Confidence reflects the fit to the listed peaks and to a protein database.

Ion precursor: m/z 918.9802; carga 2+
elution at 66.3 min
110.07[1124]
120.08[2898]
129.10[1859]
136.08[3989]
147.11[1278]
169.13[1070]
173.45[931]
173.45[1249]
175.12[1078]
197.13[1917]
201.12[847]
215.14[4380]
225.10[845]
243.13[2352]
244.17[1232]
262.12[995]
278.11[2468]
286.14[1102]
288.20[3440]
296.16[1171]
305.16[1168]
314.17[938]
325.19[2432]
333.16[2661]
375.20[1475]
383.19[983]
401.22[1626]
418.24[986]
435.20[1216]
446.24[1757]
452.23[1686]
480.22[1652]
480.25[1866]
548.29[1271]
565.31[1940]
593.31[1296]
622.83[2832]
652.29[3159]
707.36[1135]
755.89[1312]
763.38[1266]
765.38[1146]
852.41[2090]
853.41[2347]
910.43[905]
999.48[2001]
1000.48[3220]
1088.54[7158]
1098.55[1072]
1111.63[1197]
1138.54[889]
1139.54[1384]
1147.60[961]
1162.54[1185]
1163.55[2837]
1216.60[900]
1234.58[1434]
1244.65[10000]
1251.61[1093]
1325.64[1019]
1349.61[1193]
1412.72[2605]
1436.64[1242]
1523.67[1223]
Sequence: FGGAFLPPELEEQFKK [fairly high]
Modifications: none
Molecular formula: C88H129N19O24
Calculated mass: 1835.9458 Da
Cleavages seen: 6 of 15
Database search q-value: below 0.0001
Protein: Tryptophan synthase beta chain (trpB2, A0AA86APW8)
Position in protein: 20-35
Organism: Sulfurospirillum multivorans
Matched peaks:
- 120.08: immonium F
- 129.10: y1-H2O
- 147.11: y1
- 262.12: b3
- 305.16: a4
- 333.16: b4
- 452.23: a5
- 480.22: b5
- 565.31: a6
- 593.31: b6
- 622.83: y10++
- 1147.60: y9
- 1244.65: y10
Another precursor seems to contribute: ELASSDAYFSIGDGFEK [z=2] - b2 243.13, b3 314.17, y4 480.25, y6 652.29, y7 765.38, y8 852.41, y9 999.48, y10 1162.54

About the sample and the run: The study covers Sulfurospirillum multivorans and Sulfurospirillum cavolei NBRC 109482. Recorded for this sample: material: cells; extract: crude extract, short SDS gel cleanup. Peptides were generated by digestion with trypsin. Measured on Orbitrap Fusion (HCD).